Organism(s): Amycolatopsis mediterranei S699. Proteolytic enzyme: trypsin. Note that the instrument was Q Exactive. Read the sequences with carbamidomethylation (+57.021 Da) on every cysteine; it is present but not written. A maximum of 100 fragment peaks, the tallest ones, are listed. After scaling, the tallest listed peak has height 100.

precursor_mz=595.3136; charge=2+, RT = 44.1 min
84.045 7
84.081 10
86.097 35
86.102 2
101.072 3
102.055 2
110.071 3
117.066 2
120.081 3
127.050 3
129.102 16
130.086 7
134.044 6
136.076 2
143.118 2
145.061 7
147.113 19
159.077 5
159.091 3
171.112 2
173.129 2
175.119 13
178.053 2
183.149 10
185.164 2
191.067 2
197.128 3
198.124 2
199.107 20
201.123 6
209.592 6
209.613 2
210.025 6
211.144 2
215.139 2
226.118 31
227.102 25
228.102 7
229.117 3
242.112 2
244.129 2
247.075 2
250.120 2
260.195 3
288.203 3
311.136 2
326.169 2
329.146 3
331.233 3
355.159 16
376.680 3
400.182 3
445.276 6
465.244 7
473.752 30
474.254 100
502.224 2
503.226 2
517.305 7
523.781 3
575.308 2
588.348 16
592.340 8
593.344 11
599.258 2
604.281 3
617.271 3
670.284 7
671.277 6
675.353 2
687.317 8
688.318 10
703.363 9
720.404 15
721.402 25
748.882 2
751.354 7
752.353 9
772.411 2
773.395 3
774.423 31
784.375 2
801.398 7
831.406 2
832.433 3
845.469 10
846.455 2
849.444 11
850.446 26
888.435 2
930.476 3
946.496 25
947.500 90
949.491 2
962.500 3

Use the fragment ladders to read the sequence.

Converting the precursor at m/z 595.3136 (2+) to neutral mass gives 1188.613 Da.

y ladder as read from the C-terminus, with water plus a proton (19.018) as the base:
y1 147.113: +128.095 = K
y2 260.195: +113.082 = L/I
y3 331.233: +71.038 = A
y4 445.276: +114.043 = N
y5 592.340: +147.064 = F
y6 720.404: +128.064 = Q
y7 849.444: +129.040 = E
y8 946.496: +97.052 = P
Interval from the last y ion to the full peptide (MH+): 243.12 = a gap consistent with D + K, or R + S

The b ladder begins at 1.007 (a proton) and is read from the N-terminus:
b2 145.061: +144.054 = a gap consistent with G + S
b3 244.129: +99.068 = V

These singly charged ions give only part of the sequence: (144.054 Da)VPEQFNALK. Any L could be I.

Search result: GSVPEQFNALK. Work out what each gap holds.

144.054: GS, 144.053 by calculation
Calculated mass 1188.614 Da; observed 1188.613 Da.

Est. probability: 99%
Peak annotations: 147.11: y1, 260.20: y2, 331.23: y3, 445.28: y4, 592.34: y5, 720.40: y6, 849.44: y7, 946.50: y8, 473.75: y8^2, 145.06: b2, 244.13: b3, 129.10: y1-H2O, 130.09: y1-NH3, 465.24: y8-NH3^2, 127.05: b2-H2O, 226.12: b3-H2O, 117.07: a2, 326.17: int VPE, 355.16: int PEQ, 84.05: imm E-H2O, 84.08: imm K-NH3, 86.10: imm L/I, 101.07: imm Q, 102.06: imm E, 120.08: imm F